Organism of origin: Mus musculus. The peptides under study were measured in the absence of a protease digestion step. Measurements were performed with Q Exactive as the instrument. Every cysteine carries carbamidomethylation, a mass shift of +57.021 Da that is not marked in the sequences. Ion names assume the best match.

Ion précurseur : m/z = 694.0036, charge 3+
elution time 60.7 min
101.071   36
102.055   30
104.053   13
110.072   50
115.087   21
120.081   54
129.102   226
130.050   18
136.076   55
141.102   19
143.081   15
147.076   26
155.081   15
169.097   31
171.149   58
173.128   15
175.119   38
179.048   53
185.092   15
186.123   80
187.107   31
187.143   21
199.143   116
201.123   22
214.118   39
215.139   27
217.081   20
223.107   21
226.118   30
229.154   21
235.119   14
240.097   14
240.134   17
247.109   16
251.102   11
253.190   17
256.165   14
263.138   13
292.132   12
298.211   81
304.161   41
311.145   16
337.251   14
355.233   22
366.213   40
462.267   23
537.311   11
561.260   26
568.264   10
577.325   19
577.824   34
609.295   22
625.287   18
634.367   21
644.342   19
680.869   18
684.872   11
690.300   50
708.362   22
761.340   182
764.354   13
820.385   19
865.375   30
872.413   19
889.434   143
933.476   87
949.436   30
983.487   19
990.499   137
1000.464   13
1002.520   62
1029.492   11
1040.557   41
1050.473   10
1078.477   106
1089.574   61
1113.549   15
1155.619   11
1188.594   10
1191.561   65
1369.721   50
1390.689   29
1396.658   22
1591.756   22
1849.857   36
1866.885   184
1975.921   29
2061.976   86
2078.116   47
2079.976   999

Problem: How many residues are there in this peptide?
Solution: 17 amino acid residues.

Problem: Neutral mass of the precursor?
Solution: 2078.989 Da = 3 × (m/z − 1.00728).

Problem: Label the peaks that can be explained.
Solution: y1 +R = 175.119 | y2 +E = 304.161 | y4 +QE = 561.260 | y5 +E = 690.300 | y6 +A = 761.340 | y7 +K = 889.434 | y8 +I = 1002.520 | y15 = 1866.885 | b2 +NV = 214.118 | b7 = 820.385 | b8 +E = 949.436 | b9 +E = 1078.477 | b10 +I = 1191.561 | b12 +KA = 1390.689 | y7-17 = 872.413 | y9-18 = 1113.549 | y15-17 = 1849.857 | a2 = 186.123 | precursor = 2079.976 | immonium Q = 101.071 | immonium E = 102.055 | immonium F = 120.081

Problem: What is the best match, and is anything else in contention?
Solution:
#1 NVSSRFEEEIKAEQEER: 0.99

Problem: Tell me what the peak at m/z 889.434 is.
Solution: What appears at m/z 889.434 is y7, namely the last 7 residues (KAEQEER), charge 1+.

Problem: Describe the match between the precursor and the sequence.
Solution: The deviation from the calculated m/z of 694.0029 is +1.0 ppm.

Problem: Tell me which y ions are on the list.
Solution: y1, y2, y4, y5, y6, y7, y8 and y15.